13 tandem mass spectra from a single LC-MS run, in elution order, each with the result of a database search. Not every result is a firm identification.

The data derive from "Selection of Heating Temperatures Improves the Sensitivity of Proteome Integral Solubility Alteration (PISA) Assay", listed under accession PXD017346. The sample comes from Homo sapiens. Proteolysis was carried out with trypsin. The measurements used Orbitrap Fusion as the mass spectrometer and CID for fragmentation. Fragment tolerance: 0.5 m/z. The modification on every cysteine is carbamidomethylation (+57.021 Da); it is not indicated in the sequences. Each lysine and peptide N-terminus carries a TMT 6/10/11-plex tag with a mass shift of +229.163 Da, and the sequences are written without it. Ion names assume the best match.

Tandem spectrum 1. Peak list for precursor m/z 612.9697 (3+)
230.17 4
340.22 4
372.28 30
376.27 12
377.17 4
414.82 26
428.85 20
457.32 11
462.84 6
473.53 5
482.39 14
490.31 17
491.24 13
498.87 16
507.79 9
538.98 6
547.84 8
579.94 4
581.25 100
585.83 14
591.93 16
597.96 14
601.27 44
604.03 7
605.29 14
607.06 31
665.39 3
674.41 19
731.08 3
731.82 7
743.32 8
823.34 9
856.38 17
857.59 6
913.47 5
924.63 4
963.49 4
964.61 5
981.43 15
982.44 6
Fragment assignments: b4++ = 372.28, y1+ = 376.27, y1+ iso1 = 377.17, b5++ = 428.85, b6++ = 457.32, y5++ = 462.84, y6-H2O++ = 482.39, y2+ = 490.31, b7-H2O++ = 498.87, b7++ = 507.79, y7++ = 547.84, y3+ = 605.29, prec-H2O+++ = 607.06, b9-H2O++ = 665.39, b9++ = 674.41, b4+ = 743.32, y4+ = 823.34, b5+ = 856.38, b6+ = 913.47, y6-H2O+ = 963.49, y6+ = 981.43, y6+ iso1 = 982.44
Interpretation: HNM(ox)DIGTW(diox)DNK
Chance of being right: 90%
Alternative assignments: none
Molecular formula: C72[13C]8H123N19[15N]2O26S; Precursor error: -0.3 ppm

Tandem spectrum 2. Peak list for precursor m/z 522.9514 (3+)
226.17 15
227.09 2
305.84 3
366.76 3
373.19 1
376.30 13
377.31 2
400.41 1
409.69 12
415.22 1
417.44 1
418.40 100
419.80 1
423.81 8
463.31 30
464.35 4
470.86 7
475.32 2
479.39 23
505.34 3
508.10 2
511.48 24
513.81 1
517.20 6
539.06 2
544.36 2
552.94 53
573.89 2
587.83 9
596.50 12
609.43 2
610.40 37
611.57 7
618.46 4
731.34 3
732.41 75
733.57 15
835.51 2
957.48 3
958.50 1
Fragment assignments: y3++ = 305.84, b4++ = 366.76, y1+ = 376.30, y1+ iso1 = 377.31, y5-NH3++ or y5-H2O++ = 409.69, y5++ = 418.40, y2+ = 463.31, y2+ iso1 = 464.35, b6++ = 479.39, b2+ = 505.34, prec-H2O+++ = 517.20, b7++ = 552.94, b8++ = 596.50, y3+ = 610.40, y3+ iso1 = 611.57, b3+ = 618.46, b4+ = 732.41, b4+ iso1 = 733.57, y5+ = 835.51, b6+ = 957.48, b6+ iso1 = 958.50
Interpretation: N(deam)CLNPQFSK
Chance of being right: 99%
Alternative assignments: none
Molecular formula: C63[13C]8H113N15[15N]2O20S; Precursor error: +2.9 ppm

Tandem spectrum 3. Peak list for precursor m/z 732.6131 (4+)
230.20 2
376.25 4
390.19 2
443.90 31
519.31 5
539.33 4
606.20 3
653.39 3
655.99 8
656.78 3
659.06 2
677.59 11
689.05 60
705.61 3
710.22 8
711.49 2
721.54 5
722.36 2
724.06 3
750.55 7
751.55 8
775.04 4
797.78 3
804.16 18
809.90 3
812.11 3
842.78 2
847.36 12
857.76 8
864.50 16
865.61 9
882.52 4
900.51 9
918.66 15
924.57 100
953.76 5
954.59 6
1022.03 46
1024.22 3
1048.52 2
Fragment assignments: y1+ = 376.25, b1+ = 390.19, b2+ = 519.31, y2+ = 539.33, b3+ = 606.20, y3+ = 653.39, y9++ = 655.99, b4+ = 677.59, y4+ = 750.55, y19+++ = 804.16, y5+ = 864.50, y5+ iso1 = 865.61, b8+ = 1048.52
Interpretation: CESAPGCGVWQRPVIDNPNYK with a sodium ion in place of a proton (+21.982 Da) (unlocalised)
Chance of being right: 90%
Alternative assignments: none

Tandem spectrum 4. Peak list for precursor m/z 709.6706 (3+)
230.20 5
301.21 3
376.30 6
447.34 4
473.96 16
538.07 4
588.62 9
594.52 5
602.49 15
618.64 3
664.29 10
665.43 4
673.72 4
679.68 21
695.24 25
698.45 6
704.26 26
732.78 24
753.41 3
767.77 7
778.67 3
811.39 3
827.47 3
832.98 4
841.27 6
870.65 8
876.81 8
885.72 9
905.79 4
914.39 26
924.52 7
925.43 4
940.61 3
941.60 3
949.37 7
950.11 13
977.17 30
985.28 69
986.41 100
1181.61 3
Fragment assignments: b1+ = 301.21, y1+ = 376.30, y2+ = 447.34, y3+ = 594.52, b8++ = 602.49, y8++ = 618.64, b4+ = 664.29, b4+ iso1 = 665.43, y10++ = 732.78, y5+ = 811.39, y12++ = 870.65, y13++ = 914.39, y6+ = 924.52, y6+ iso1 = 925.43
Interpretation: ASFENNCEIGCFAK + a sodium ion in place of a proton (+21.982 Da) (site open)
Chance of being right: 90%
Alternative assignments: none

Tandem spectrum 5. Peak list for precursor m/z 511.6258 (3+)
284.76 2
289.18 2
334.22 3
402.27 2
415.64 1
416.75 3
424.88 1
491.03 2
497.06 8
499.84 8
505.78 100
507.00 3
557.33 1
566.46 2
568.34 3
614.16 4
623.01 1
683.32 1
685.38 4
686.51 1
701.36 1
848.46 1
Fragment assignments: b6++ = 416.75, prec-H2O+++ = 505.78, y6-H2O+ = 568.34, b5+ = 685.38, b5+ iso1 = 686.51, y7+ = 701.36, y8+ = 848.46
Interpretation: VLATAFDT(-h2o)TLGGR
Chance of being right: 20%
Alternative assignments: VLATAFDTT(-h2o)LGGR (confidence 20%)
Same sequence; the site is what is uncertain.

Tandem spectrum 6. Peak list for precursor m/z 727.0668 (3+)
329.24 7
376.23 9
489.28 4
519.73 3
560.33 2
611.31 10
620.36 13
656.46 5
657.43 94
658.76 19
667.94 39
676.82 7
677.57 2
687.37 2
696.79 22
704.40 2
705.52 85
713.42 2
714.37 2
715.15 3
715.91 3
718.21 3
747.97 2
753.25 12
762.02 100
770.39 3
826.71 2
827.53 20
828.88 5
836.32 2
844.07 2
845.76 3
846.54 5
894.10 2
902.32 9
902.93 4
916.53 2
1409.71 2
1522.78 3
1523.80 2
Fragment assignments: y4++ = 329.24, y1+ = 376.23, y2+ = 489.28, b8++ = 519.73, y3+ = 560.33, b10-H2O++ = 611.31, b4+ = 620.36, y4+ = 657.43, b11-H2O++ = 667.94, b11++ = 676.82, b12-H2O++ or b12-NH3++ = 696.79, b12++ = 705.52, b13-H2O++ or b13-NH3++ = 753.25, b13++ = 762.02, y5+ = 770.39, y6+ = 827.53, b6+ = 836.32, b15++ = 845.76, b16++ = 902.32, b12+ = 1409.71, b13+ = 1522.78, b13+ iso1 = 1523.80
Interpretation: AMTSSEMANSLGLPALK
Chance of being right: 99%
Alternative assignments: none
Molecular formula: C88[13C]8H165N21[15N]2O29S2; Precursor error: -0.4 ppm

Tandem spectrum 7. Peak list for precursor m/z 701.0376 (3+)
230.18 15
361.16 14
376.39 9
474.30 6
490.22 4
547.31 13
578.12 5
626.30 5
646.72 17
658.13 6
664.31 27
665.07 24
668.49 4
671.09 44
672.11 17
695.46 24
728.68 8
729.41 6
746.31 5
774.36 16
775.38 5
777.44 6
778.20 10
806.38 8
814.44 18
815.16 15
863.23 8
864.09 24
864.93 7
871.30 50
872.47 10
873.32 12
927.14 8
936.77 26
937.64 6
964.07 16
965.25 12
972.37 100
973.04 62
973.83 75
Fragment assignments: none made
Interpretation: no confident match

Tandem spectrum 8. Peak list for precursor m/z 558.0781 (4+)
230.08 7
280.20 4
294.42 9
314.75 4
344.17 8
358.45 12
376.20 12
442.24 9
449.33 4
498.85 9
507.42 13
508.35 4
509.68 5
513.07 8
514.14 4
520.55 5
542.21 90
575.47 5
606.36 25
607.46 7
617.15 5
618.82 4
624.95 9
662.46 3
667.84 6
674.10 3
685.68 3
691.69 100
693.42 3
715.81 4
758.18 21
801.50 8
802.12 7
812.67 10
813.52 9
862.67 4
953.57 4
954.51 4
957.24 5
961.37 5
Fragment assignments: none made
Interpretation: not identified

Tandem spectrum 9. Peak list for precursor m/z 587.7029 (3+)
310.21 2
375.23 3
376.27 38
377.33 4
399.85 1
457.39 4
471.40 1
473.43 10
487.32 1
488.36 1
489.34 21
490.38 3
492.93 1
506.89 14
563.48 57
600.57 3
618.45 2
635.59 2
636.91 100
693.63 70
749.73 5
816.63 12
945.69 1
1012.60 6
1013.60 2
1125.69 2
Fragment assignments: y4++ = 375.23, y1+ = 376.27, y1+ iso1 = 377.33, b7++ = 457.39, y6++ = 473.43, b3+ = 487.32, y2+ = 489.34, y2+ iso1 = 490.38, b8++ = 506.89, b9++ = 563.48, b4+ = 600.57, b10++ = 636.91, b11++ = 693.63, y4+ = 749.73, b6+ = 816.63, y6+ = 945.69, b8+ = 1012.60, b8+ iso1 = 1013.60, b9+ = 1125.69
Interpretation: SAVLSEPVLFLK
Chance of being right: 90%
Alternative assignments: none
Molecular formula: C78[13C]8H143N15[15N]2O21; Precursor error: +0.9 ppm

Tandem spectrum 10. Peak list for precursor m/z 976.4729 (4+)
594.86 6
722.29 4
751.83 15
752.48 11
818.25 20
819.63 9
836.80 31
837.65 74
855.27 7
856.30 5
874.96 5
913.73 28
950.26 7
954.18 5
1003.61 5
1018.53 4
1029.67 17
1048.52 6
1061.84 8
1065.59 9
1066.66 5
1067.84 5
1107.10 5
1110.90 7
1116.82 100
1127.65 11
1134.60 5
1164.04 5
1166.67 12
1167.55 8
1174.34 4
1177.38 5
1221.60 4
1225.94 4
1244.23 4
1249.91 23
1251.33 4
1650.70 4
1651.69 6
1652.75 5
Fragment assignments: y9++ = 594.86, y5+ = 722.29, y18+++ = 751.83, b6+ = 818.25, y26-H2O+++ or y26-NH3+++ = 1061.84, b13+ = 1650.70
Interpretation: GEASEDLCEMALDPELLLLRDDGEEEFAGAK, carrying a sodium ion in place of a proton (+21.982 Da) at an undetermined site
Chance of being right: 40%
Alternative assignments: none

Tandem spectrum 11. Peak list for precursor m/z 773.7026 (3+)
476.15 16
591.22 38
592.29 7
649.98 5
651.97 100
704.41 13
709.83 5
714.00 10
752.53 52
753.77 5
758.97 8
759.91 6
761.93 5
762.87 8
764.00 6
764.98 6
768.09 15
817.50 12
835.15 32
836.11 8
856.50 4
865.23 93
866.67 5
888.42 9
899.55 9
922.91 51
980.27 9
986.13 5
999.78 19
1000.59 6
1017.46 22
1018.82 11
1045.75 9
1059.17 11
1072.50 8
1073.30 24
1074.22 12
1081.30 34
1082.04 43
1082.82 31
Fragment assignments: b2+ = 476.15, b3+ = 591.22, b3+ iso1 = 592.29, y10++ = 651.97, b4+ = 704.41, b5+ = 817.50, b12++ = 835.15, y14++ = 865.23, b6+ = 888.42, y15++ = 922.91, y16++ = 980.27, b15++ = 999.78, b7+ = 1017.46, b16++ = 1073.30
Interpretation: MDDLLAEMQQIEQSNFR with a sodium ion in place of a proton (+21.982 Da); the site is not settled
Chance of being right: 40%
Alternative assignments: none

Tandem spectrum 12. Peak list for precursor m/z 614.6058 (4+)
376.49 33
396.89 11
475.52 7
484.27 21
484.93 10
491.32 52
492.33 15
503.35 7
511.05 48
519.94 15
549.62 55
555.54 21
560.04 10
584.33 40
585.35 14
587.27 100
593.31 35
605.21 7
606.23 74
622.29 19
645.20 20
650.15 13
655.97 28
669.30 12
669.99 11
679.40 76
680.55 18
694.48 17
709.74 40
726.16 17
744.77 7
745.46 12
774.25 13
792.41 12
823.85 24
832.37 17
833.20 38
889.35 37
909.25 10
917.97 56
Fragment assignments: y1+ = 376.49, y5++ = 396.89, y2+ = 491.32, y2+ iso1 = 492.33, y7++ = 503.35, y8++ = 560.04, b4+ or b10++ = 584.33, y3-NH3+ = 605.21, y3+ = 622.29, y10++ = 645.20, b12++ = 669.30, y4+ = 679.40, y4+ iso1 = 680.55, y11++ = 709.74, b13++ = 726.16, y12++ = 744.77, y5+ = 792.41, b15++ = 832.37, b16++ = 889.35, b17++ = 917.97
Interpretation: GIALPANTAEGLLNVIGMDK
Chance of being right: 99%
Alternative assignments: none
Molecular formula: C103[13C]8H189N25[15N]2O32S; Precursor error: +0.8 ppm

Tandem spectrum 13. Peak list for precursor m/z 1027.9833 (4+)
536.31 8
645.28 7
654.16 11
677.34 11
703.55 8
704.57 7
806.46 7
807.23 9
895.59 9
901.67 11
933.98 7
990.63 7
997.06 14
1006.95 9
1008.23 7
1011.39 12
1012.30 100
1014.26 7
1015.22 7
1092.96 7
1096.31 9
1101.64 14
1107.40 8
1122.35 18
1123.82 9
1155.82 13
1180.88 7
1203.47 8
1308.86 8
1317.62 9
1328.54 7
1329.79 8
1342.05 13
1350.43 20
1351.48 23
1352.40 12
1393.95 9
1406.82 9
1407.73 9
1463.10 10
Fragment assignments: none made
Interpretation: no peptide assigned